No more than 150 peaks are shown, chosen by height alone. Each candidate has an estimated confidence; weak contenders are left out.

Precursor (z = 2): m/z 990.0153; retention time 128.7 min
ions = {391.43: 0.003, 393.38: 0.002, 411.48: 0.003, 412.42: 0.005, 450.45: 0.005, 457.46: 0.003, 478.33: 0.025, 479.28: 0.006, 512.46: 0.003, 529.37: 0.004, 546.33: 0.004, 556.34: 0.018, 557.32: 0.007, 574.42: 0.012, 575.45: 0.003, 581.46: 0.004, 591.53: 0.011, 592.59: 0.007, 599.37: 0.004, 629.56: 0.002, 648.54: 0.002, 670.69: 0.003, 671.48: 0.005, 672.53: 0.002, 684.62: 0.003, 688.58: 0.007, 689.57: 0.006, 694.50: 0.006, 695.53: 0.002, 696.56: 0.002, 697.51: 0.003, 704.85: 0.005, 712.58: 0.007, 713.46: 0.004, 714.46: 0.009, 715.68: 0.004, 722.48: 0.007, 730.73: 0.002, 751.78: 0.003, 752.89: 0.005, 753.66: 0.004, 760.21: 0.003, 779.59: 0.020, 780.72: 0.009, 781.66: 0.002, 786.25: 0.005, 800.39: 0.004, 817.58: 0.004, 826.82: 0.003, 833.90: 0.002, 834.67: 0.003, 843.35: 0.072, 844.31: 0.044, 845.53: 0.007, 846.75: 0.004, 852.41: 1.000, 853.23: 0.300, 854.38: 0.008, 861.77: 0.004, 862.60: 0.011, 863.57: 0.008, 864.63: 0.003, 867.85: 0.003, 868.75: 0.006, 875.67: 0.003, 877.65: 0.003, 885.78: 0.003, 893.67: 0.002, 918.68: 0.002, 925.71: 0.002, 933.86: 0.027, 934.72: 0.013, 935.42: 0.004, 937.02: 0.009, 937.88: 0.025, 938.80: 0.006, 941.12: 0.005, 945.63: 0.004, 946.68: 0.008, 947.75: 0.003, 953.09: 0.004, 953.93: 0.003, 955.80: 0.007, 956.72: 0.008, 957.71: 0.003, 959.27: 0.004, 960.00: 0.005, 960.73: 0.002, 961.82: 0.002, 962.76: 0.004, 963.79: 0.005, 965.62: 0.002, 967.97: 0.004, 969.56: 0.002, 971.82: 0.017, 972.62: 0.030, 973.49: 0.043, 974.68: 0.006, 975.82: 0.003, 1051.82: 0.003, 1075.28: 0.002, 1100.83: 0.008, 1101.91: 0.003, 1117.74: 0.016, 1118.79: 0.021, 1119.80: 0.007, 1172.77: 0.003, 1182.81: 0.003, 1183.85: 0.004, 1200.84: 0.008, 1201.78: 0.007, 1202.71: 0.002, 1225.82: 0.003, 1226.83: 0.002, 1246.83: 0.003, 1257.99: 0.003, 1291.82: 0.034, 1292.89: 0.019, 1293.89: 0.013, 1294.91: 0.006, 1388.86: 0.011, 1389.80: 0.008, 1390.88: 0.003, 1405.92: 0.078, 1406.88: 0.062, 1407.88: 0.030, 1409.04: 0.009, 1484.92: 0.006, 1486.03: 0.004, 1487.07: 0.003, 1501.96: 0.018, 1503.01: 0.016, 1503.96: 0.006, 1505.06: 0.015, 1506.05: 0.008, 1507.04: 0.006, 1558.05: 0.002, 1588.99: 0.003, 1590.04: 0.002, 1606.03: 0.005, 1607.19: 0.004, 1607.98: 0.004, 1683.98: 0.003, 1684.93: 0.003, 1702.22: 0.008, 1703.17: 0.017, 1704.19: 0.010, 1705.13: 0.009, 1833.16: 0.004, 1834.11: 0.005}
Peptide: IYPTVNC[Propionamide]QPLGMISLMK
ID confidence: 90%
Modifications: propionamide on C7
Precursor error: +3.6 ppm
Backbone bonds with an ion: 6 of 16
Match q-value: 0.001
Protein match: Kininogen-1 (KNG1, P01042)
Residues: 364-380
Order taken from the database: P3-V5, C7-L10, G11-I13, S14-K17
Fragment assignments: [(478.33, "y4"), (479.28, "y4 M+1"), (779.59, "y7"), (780.72, "y7 M+1"), (843.35, "y15-H2O^2"), (852.41, "y15^2"), (933.86, "y16^2"), (973.49, "b8-NH3"), (974.68, "b8-NH3 M+1"), (1291.82, "y11"), (1292.89, "y11 M+1"), (1405.92, "y12"), (1406.88, "y12 M+1")]

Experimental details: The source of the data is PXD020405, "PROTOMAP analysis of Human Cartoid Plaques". The sample material stems from Homo sapiens. Recorded for this sample: material: carotid atherosclerotic plaque tissue; clinical group: carotid atherosclerosis; method: SDS-PAGE in-gel tryptic digest, label-free LC-MS/MS; fraction: gel band 9. The proteins underwent trypsin digestion. Dissociation method: CID. MS2 resolution: low (0.5 m/z tolerance).